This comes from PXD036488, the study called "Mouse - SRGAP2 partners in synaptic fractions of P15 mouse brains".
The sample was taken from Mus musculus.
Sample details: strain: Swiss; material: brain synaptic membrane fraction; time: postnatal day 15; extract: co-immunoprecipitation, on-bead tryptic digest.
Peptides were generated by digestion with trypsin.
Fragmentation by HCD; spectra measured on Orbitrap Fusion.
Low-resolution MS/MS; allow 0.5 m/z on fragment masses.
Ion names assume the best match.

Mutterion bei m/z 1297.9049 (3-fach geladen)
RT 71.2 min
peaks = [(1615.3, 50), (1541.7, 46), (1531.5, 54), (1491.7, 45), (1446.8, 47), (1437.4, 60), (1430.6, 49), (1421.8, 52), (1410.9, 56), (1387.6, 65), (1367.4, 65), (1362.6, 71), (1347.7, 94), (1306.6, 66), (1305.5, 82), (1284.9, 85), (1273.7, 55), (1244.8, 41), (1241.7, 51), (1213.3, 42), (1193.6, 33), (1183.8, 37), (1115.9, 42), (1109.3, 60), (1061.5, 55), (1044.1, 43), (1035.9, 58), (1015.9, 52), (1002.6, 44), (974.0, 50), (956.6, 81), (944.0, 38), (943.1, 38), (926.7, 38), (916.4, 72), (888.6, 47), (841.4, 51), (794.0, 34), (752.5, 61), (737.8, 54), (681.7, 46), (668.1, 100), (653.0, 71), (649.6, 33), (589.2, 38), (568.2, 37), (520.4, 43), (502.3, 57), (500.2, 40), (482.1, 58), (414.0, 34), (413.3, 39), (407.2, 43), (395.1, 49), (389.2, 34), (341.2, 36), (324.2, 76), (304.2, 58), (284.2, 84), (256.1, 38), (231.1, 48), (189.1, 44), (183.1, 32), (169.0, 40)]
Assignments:
1061.5  y9
1305.5  y11 +PF
1362.6  y12 +G
1491.7  y13 +E
1531.5  y28²⁺
183.1  b2 +[-17.0265]-QA
413.3  b4 +TE
500.2  b5 +S
1193.6  b12-H2O
256.1  a3
284.2  y2 or b3
1306.6  y11 13C
Hits:
1. [-17.0265]-QATESPAYGIPLKDGSEQTDEEAEGPFSDDEMVTHK (90%)
Molecular formula: C165H247N41O66S
Monoisotopic mass: 3890.6953 Da
Backbone bonds with an ion: 8 of 35
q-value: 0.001
Measured neutral mass: 3890.693 Da